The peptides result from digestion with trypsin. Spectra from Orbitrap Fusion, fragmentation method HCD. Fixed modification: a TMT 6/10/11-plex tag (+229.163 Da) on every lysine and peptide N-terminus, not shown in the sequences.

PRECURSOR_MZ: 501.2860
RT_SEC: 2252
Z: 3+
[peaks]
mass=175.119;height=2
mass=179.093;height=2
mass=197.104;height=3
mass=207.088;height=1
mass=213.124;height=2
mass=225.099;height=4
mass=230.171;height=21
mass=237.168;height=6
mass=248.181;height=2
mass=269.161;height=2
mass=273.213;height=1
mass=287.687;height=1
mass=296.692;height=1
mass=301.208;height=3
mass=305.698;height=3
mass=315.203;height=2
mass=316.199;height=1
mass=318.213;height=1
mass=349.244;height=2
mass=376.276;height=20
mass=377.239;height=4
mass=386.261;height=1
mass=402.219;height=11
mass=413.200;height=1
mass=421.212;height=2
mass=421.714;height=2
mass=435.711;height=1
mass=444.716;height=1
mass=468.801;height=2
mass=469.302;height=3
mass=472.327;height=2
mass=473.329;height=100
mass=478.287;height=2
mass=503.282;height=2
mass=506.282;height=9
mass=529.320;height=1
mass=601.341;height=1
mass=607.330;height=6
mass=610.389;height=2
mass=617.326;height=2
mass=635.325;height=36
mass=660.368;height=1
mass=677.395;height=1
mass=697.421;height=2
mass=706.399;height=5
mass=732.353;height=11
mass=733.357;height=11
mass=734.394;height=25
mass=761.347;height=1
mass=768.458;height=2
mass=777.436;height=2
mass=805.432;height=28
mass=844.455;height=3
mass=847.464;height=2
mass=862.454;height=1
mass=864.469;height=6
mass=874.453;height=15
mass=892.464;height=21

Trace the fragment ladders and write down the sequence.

Taking the precursor at m/z 501.2860 with its charge of 3+, we get a neutral mass of 1500.836 Da.

y series, read from the C-terminus, starting from water plus a proton (19.018):
y1 376.276: +357.258 = K(+229.16)
y2 473.329: +97.053 = P
y3 610.389: +137.060 = H
y4 697.421: +87.032 = S
y5 768.458: +71.037 = A
Step from the last y ion to MH+: 733.39 = an unresolved gap

b ladder, starting at 1.007 for a proton, read from the N-terminus:
b1 377.239: +376.232 = F with the terminal +229.16
b2 506.282: +129.043 = E
b3 635.325: +129.043 = E
b4 734.394: +99.069 = V
b5 805.432: +71.038 = A
b6 892.464: +87.032 = S
Taking water and the last b ion from MH+ leaves 591.37 = an unresolved gap

The matched peptide reads FEEVASHPK and has a calculated mass of 1500.834 Da.

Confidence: confident, 99%
Assignments: 197.104 [internal SH-CO], 207.088 [internal SH-H2O], 225.099 [internal SH], 230.171 [cleaved tag], 237.168 [y2++], 305.698 [y3++], 349.244 [a1], 376.276 [y1], 377.239 [b1], 473.329 [y2], 478.287 [a2], 506.282 [b2], 607.330 [a3], 610.389 [y3], 635.325 [b3], 697.421 [y4], 706.399 [a4], 734.394 [b4], 768.458 [y5], 777.436 [a5], 805.432 [b5], 864.469 [a6], 874.453 [b6-H2O], 892.464 [b6]